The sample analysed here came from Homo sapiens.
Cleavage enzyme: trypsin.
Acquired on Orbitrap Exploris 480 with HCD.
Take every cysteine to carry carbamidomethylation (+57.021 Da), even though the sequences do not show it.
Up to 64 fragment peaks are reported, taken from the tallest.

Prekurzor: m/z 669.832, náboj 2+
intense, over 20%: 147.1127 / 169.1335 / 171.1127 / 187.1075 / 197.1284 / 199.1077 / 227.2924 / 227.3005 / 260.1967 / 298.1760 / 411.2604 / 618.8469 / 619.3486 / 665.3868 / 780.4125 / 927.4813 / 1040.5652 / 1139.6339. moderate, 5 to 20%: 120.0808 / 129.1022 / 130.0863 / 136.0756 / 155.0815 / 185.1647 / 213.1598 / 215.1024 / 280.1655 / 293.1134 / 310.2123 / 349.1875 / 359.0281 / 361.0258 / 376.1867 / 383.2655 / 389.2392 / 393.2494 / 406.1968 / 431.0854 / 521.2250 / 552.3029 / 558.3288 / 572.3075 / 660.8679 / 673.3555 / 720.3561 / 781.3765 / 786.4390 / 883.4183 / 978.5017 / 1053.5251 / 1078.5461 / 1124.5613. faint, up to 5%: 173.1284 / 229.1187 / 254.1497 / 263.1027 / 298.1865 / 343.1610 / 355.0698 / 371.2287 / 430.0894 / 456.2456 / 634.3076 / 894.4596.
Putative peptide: DVAGLYEEIW[Oxidation]K - 40%
Ions assigned: 129.1022: y1-H2O, 130.0863: y1-NH3, 136.0756: immonium Y, 147.1127: y1, 187.1075: a2, 215.1024: b2, 343.1610: b4, 349.1875: y2, 456.2456: b5, 720.3561: y5, 883.4183: y6, 978.5017: y7-H2O, 1053.5251: y8, 1124.5613: y9